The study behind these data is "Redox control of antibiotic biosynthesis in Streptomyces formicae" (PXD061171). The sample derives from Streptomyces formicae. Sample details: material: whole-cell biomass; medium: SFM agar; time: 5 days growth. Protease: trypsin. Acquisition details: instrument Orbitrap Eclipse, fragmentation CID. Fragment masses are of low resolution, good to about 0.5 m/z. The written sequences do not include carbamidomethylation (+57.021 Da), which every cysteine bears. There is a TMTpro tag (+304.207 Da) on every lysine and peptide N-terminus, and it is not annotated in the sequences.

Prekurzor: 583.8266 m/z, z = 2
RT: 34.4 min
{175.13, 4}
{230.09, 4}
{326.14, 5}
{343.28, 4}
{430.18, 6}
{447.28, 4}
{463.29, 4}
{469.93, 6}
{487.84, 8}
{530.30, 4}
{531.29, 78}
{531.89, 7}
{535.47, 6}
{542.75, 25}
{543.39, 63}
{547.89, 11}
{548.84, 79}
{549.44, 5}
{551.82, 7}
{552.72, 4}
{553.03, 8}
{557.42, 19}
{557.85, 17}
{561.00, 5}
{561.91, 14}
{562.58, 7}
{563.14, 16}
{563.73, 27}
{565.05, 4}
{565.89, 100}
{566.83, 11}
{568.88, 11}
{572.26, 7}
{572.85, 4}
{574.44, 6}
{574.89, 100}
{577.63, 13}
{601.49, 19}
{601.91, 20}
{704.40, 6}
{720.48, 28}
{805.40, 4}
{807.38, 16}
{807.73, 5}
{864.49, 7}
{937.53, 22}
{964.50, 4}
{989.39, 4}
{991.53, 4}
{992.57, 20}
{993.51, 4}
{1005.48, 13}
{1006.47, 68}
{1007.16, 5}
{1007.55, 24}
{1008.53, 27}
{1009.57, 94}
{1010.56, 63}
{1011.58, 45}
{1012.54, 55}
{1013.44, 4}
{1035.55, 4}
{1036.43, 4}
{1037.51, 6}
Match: GTSGLSGQR
Probability correct: 99%
Next best: none found
PTMs: only the fixed ones; Theoretical neutral mass: 1165.6376 Da; Matched intensity: 16%; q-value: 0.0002; Protein's organism: Streptomyces formicae; Observed mass: 1165.639 Da; Stretches of unproven order: S3-L5
What each peak is:
{175.13, 4} <y1>
{230.09, 4} <none>
{326.14, 5} <none>
{343.28, 4} <y3-NH3>
{430.18, 6} <y4-NH3>
{447.28, 4} <y4>
{463.29, 4} <b2>
{469.93, 6} <none>
{487.84, 8} <none>
{530.30, 4} <none>
{531.29, 78} <none>
{531.89, 7} <none>
{535.47, 6} <none>
{542.75, 25} <none>
{543.39, 63} <none>
{547.89, 11} <none>
{548.84, 79} <none>
{549.44, 5} <none>
{551.82, 7} <none>
{552.72, 4} <none>
{553.03, 8} <none>
{557.42, 19} <none>
{557.85, 17} <none>
{561.00, 5} <none>
{561.91, 14} <none>
{562.58, 7} <none>
{563.14, 16} <none>
{563.73, 27} <none>
{565.05, 4} <none>
{565.89, 100} <none>
{566.83, 11} <none>
{568.88, 11} <none>
{572.26, 7} <none>
{572.85, 4} <none>
{574.44, 6} <none>
{574.89, 100} <p-H2O^2+>
{577.63, 13} <none>
{601.49, 19} <none>
{601.91, 20} <none>
{704.40, 6} <y7>
{720.48, 28} <b5>
{805.40, 4} <y8>
{807.38, 16} <b6>
{807.73, 5} <none>
{864.49, 7} <b7>
{937.53, 22} <none>
{964.50, 4} <none>
{989.39, 4} <none>
{991.53, 4} <none>
{992.57, 20} <b8>
{993.51, 4} <b8 iso1>
{1005.48, 13} <none>
{1006.47, 68} <none>
{1007.16, 5} <none>
{1007.55, 24} <none>
{1008.53, 27} <none>
{1009.57, 94} <none>
{1010.56, 63} <none>
{1011.58, 45} <none>
{1012.54, 55} <none>
{1013.44, 4} <none>
{1035.55, 4} <none>
{1036.43, 4} <none>
{1037.51, 6} <none>